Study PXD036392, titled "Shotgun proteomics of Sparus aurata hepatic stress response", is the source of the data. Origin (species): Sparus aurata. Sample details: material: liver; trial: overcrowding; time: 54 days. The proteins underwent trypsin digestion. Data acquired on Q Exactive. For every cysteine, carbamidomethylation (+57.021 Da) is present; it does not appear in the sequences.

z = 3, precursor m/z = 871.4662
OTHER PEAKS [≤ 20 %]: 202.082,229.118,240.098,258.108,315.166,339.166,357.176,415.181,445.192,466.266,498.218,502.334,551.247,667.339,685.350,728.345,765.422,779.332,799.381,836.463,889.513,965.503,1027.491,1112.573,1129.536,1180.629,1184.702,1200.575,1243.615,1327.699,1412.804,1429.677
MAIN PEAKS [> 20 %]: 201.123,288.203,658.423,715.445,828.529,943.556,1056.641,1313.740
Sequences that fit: {"TVSNPSVTVEDAVEQIDIGGVTLLR": "99%"}
Modified residues: none; Elemental formula: C112H190N30O41; Calculated mass: 2611.3705 Da; Share of listed intensity explained: 76%; Backbone bonds with an ion: 13 of 24; Source protein: Bifunctional purine biosynthesis protein ATIC (ATIC, A0A671X2J0); Location: 118-142; Observed mass: 2611.377 Da; Stretches of unproven order: T1-V2, S3-V7, T8-D11, G20-V21, T22-L23, L24-R25
Fragment assignments:
  201.123 b2+
  229.118 internal-VE
  240.098 internal-EQ-H2O
  258.108 internal-EQ
  288.203 y2+
  339.166 internal-VEQ-H2O
  357.176 internal-VEQ
  415.181 internal-VEDA
  445.192 internal-TVED
  502.334 y4+
  658.423 y6+
  667.339 b7-H2O+
  685.350 b7+
  715.445 y7+
  828.529 y8+
  943.556 y9+
  1056.641 y10+
  1129.536 b11+
  1184.702 y11+
  1200.575 b12+
  1313.740 y12+
  1412.804 y13+
Probable second peptide in the scan: SNIDAMFEAYISNLR (2+, m/z 872.42): b2+ 202.082, b3+ 315.166, y6+ 765.422, y7+ 836.463, y8+ 965.503, y9+ 1112.573, y10+ 1243.615, y12+ 1429.677